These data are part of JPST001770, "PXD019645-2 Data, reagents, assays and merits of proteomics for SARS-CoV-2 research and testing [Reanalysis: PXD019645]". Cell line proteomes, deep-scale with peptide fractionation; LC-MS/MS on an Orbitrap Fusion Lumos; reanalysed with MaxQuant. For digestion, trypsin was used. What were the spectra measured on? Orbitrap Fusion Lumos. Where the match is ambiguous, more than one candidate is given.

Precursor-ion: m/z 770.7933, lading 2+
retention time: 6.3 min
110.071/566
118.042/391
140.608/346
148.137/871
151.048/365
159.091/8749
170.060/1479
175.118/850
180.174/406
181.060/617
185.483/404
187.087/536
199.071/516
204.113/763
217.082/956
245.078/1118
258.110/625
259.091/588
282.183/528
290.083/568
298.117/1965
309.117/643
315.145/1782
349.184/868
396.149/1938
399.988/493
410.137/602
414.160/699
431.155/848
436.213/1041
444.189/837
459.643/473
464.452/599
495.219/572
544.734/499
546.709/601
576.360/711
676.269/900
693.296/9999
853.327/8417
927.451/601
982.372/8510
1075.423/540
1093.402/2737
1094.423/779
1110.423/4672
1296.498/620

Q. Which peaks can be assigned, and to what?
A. {"y1 +R": 175.118, "y3 +SS": 349.184, "y4 +S": 436.213, "y6 +PC[Carbamidomethyl]": 693.296, "y7 +C[Carbamidomethyl]": 853.327, "y8 +E": 982.372, "y9 +Q": 1110.423, "y10 +W": 1296.498, "b2 +DE": 245.078, "b3 +W": 431.155, "y6-NH3": 676.269, "y9-NH3": 1093.402, "y9-H2O 2+": 546.709, "a2": 217.082, "int QE": 258.110, "int WQ": 315.145, "int EWQ": 444.189, "imm(W)": 159.091}

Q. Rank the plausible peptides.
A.
- DEWQEC[Carbamidomethyl]PC[Carbamidomethyl]SSSR (confident)

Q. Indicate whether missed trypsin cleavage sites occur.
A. No, none.

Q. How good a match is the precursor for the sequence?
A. The calculated m/z comes out at 770.7932, for an error of +0.1 ppm.

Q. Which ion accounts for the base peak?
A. m/z 693.296 is due to y6, that is, the last 6 residues (PCSSSR), charge 1+.